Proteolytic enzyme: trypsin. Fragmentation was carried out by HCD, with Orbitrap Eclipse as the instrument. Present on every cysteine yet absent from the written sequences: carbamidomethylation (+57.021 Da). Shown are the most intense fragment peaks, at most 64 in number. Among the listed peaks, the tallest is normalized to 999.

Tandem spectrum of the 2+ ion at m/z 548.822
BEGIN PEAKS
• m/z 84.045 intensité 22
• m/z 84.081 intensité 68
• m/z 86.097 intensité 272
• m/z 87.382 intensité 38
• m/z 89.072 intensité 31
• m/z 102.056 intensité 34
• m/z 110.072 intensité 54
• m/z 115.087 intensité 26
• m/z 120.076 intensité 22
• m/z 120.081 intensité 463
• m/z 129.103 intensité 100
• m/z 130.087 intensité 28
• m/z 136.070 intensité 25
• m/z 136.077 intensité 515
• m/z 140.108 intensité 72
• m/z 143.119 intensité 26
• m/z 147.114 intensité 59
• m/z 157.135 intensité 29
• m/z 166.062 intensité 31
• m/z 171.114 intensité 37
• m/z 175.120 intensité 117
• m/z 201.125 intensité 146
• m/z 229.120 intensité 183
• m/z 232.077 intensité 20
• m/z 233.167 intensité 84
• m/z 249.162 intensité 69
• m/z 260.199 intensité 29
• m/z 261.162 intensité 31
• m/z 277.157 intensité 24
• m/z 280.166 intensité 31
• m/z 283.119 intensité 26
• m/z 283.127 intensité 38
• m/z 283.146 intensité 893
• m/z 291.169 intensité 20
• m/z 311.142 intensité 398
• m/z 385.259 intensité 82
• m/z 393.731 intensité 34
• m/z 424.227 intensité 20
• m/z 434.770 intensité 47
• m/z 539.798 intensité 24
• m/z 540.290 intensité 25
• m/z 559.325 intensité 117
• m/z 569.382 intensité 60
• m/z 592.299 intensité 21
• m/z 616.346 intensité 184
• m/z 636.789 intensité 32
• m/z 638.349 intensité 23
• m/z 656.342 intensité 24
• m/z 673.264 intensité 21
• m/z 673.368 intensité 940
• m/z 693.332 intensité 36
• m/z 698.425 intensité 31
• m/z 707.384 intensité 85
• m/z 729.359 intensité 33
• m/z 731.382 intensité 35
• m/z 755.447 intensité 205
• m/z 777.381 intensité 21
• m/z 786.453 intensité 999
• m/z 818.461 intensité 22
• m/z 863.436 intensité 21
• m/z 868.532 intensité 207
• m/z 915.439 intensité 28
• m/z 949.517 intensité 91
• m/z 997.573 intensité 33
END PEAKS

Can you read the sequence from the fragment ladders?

With m/z 548.822 and charge 2+, the precursor has a neutral mass of 1095.629 Da.

For the y series, read from the C-terminus and start from water plus a proton (19.018):
y1 175.120: +156.102 = R
y3 385.259: +210.139 = a gap (could be L/I + P, in either order)
y? 569.382: +184.123 = a gap (could be A + L/I, in either order)
y? 698.425: +129.043 = E
y? 755.447: +57.022 = G
y? 868.532: +113.085 = L/I
y? 997.573: +129.041 = E
Subtracting the last y ion from MH+: 99.06 = V

From these steps alone: VELGE{184.123}{210.139}R. Any L could be I.

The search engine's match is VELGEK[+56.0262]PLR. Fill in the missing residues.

Gap 184.123 -> K[+56.0262] (184.121)
Gap 210.139 -> PL (210.137)
Calculated mass 1095.629 Da; observed 1095.629 Da.

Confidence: 0.90
What each peak is: 84.045 is E-H2O immonium | 86.097 is L/I immonium | 102.056 is E immonium | 175.120 is y1 | 201.125 is a2 | 229.120 is b2 | 385.259 is y3 | 434.770 is y7(2+) | 569.382 is y4 | 698.425 is y5 | 755.447 is y6 | 868.532 is y7 | 997.573 is y8